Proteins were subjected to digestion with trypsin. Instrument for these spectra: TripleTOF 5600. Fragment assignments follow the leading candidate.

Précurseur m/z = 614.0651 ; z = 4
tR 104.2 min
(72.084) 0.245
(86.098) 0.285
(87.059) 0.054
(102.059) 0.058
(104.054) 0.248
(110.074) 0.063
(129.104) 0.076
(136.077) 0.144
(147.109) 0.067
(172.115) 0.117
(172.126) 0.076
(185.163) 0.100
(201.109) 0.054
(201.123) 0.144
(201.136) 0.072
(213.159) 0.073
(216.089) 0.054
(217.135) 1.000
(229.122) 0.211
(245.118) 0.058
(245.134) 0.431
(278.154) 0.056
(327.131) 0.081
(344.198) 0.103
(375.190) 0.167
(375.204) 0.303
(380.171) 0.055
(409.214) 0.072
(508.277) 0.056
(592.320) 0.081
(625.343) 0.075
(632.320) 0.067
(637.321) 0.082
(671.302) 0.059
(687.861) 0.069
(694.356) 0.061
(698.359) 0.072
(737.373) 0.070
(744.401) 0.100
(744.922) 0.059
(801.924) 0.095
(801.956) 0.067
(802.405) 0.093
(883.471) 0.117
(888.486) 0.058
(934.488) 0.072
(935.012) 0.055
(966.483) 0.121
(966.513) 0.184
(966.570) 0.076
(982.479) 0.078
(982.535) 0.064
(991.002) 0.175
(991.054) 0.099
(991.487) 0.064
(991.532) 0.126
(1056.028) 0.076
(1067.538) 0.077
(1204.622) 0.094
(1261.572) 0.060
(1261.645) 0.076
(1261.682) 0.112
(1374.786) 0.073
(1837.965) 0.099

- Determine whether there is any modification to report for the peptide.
  Modifications to report: none.

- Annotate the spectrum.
  y1 +K	147.109
y2 +M	278.154
y3 +P	375.204
y5 +HL	625.343
y8 +PLM	966.513
y9 +T	1067.538
y10 +H	1204.622
y11 +G	1261.645
y12 +I	1374.786
y12^2	687.861
y13^2 +L	744.401
y14^2 +D	801.924
y15^2 +Y	883.471
y17^2 +NT	991.002
b2 +ML	245.134
b3 +V	344.198
y1-H2O	129.104
y17-NH3^2	982.479
b6-NH3	671.302
a2	217.135
internal LV-CO	185.163
internal LV	213.159
internal IGHT	409.214
internal PLMHL	592.320
Imm-L/I	86.098
Imm-M	104.054
Imm-H	110.074
Imm-Y	136.077
y17^2 13C	991.487

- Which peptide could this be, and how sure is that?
  MLVENTYDLIGHTPLMHLPMK
Estimated confidence: 99%

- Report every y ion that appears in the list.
  y1, y2, y3, y5, y8, y9, y10, y11, y12, y13, y14, y15 and y17.

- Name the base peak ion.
  It is a2 at m/z 217.135: the first 2 residues (ML), charge 1+, minus CO.

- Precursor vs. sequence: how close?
  The expected m/z is 614.0652, making the error -0.2 ppm.